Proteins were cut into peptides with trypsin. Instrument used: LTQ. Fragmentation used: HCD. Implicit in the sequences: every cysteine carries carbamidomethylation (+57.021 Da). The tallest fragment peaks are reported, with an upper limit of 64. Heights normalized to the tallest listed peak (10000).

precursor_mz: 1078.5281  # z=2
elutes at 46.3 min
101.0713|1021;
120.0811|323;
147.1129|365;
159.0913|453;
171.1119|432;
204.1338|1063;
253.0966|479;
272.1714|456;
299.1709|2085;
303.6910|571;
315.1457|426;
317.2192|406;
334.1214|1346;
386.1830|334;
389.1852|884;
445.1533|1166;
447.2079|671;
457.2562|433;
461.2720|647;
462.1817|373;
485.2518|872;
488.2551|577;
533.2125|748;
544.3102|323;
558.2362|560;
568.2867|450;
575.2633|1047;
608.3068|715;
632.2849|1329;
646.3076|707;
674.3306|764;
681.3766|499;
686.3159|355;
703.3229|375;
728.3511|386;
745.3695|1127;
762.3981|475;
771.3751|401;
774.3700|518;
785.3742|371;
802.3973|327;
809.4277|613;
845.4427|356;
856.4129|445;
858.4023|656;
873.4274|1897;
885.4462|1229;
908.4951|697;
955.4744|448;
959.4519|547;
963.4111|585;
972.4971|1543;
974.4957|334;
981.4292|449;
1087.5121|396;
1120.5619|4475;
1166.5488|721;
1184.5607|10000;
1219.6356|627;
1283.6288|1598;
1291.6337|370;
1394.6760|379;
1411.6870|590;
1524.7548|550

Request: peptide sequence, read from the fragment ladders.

Neutral precursor mass: 2155.042 Da, from m/z 1078.5281 at charge 2+.

y ions, from the C-terminus, starting at water plus a proton (19.018):
y1 147.1129: +128.0951 = K
y2 204.1338: +57.0209 = G
y3 317.2192: +113.0854 = L/I
y5 461.2720: +144.0528 = a gap that may be G + S (this step gives no order)
y6 608.3068: +147.0348 = M(+15.99)
y7 771.3751: +163.0683 = Y
y8 858.4023: +87.0272 = S
y9 959.4519: +101.0496 = T
y ion 1087.5121: +128.0602 = a gap that may be Q, or A + G (this step gives no order)
y ion 1184.5607: +97.0486 = P
y ion 1283.6288: +99.0681 = V
y ion 1411.6870: +128.0582 = Q
MH+ exceeds the last y ion by 744.36, corresponding to a gap of unknown composition

b series from the N-terminal end, starting value H+ (1.007):
b2 171.1119: +170.1046 = a gap that may be A + V, or G + L/I (this step gives no order)
b3 299.1709: +128.0590 = Q
b4 485.2518: +186.0809 = W
b5 632.2849: +147.0331 = M(+15.99)
b6 745.3695: +113.0846 = L/I
b7 873.4274: +128.0579 = Q
b8 972.4971: +99.0697 = V

Partial sequence: [170.1046]QWM[+15.9949]LQVP[128.0602]TSYM[+15.9949][144.0528]LGK. L stands for leucine or isoleucine, which have the same mass.

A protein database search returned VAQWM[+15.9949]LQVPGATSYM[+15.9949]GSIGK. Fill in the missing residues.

VA accounts for the 170.1046 gap (calc. 170.106).
GA accounts for the 128.0602 gap (calc. 128.059).
GS accounts for the 144.0528 gap (calc. 144.053).
Calculated mass 2155.044 Da; observed 2155.042 Da.

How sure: secure, 99%
Matched peaks: y1 147.1129, y2 204.1338, y3 317.2192, y5 461.2720, y6 608.3068, y7 771.3751, y8 858.4023, y9 959.4519, y11 1087.5121, y12 1184.5607, y13 1283.6288, y14 1411.6870, b2 171.1119, b3 299.1709, b4 485.2518, b5 632.2849, b6 745.3695, b7 873.4274, b8 972.4971, y6-CH4SO 544.3102, y12-CH4SO 1120.5619, y12-H2O 1166.5488, y13-CH4SO 1219.6356, b5-CH4SO 568.2867, b7-CH4SO 809.4277, b8-CH4SO 908.4951, b8-NH3 955.4744, a4 457.2562, int. QW 315.1457, int. WM[+15.9949] 334.1214, int. AQW 386.1830, int. M[+15.9949]LQ 389.1852, int. WM[+15.9949]L 447.2079, int. QWM[+15.9949] 462.1817, int. M[+15.9949]LQV 488.2551, int. QWM[+15.9949]L 575.2633, immonium Q 101.0713, immonium W 159.0913